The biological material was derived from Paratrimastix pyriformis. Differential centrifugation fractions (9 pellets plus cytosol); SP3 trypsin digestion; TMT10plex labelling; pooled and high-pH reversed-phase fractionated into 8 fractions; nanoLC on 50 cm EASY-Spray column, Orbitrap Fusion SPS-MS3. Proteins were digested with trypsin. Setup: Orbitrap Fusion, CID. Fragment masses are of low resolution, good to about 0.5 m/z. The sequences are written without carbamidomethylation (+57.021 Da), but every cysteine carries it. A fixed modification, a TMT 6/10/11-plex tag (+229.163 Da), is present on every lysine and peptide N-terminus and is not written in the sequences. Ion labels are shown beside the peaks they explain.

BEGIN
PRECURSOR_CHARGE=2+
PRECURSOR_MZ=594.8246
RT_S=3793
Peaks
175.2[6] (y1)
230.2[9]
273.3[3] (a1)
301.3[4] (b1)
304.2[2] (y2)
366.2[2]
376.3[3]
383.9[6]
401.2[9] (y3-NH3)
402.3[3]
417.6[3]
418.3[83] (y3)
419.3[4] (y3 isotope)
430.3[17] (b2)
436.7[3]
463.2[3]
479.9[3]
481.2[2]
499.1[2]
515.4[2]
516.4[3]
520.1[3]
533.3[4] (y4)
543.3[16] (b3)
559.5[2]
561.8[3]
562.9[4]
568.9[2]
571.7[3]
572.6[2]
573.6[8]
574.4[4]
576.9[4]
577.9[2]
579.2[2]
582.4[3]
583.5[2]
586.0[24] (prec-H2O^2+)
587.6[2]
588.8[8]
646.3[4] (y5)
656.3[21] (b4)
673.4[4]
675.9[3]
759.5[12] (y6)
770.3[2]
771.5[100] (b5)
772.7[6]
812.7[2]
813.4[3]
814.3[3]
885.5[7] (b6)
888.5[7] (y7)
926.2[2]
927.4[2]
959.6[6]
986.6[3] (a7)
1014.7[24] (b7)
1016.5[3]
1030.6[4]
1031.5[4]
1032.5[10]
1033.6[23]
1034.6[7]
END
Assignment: AELIDNER, 99%
Molecular formula: C47[13C]4H86N13[15N]O18 | Precursor error: -0.2 ppm | Matched intensity: 66% | Bonds covered: 7 of 7 | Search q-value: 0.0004 | Measured neutral mass: 1187.635 Da | Residues whose order the peaks leave open: none